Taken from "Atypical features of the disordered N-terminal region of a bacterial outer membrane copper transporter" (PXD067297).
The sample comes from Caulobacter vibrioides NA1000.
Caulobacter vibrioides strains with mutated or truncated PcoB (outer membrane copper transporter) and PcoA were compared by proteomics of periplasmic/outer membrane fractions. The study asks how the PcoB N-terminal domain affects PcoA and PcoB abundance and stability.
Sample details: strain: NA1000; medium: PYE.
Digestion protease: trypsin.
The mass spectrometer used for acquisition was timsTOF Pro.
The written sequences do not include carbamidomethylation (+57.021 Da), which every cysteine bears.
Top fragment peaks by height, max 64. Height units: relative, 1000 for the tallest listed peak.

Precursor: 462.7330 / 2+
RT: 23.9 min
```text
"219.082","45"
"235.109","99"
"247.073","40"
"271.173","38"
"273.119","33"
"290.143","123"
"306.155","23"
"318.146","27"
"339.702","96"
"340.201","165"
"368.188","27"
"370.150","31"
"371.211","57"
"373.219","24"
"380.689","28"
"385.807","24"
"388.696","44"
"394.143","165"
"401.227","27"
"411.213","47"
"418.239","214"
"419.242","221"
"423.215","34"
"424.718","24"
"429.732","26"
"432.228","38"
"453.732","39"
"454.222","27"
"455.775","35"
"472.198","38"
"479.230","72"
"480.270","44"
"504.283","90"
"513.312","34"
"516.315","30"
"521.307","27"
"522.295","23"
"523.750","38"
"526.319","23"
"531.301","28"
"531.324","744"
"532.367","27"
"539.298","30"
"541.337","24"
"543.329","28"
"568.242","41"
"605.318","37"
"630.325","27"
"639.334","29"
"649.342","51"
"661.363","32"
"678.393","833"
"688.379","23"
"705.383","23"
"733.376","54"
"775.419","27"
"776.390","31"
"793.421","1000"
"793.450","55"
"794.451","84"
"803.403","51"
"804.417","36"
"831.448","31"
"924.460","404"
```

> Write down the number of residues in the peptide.
7 residues long.

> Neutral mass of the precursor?
923.451 Da, found by subtracting 1.00728 from the m/z and multiplying the difference by 2.

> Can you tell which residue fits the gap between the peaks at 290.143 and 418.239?
The gap equals 128.096 and corresponds to lysine (K), which has a residue mass of 128.095.

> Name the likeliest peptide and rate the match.
  MDFLKDR - firm

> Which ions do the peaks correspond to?
290.143 y2, 418.239 y3, 531.324 y4, 678.393 y5, 339.702 y5^2+, 793.421 y6, 247.073 b2, 394.143 b3, 273.119 y2-NH3, 513.312 y4-H2O, 661.363 y5-NH3, 775.419 y6-H2O, 776.390 y6-NH3, 388.696 y6-NH3^2+, 219.082 a2, 453.732 p-H2O^2+, 454.222 p-NH3^2+, 924.460 p, 504.283 int. DFLK

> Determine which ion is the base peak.
The ion y6 gives the peak at m/z 793.421; it corresponds to the last 6 residues (DFLKDR), charge 1+.

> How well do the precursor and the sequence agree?
Calc. m/z 462.7340, error -2.2 ppm.

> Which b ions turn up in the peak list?
b2 and b3.

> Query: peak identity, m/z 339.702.
m/z 339.702, ion y5^2+, the last 5 residues (FLKDR), charge 2+.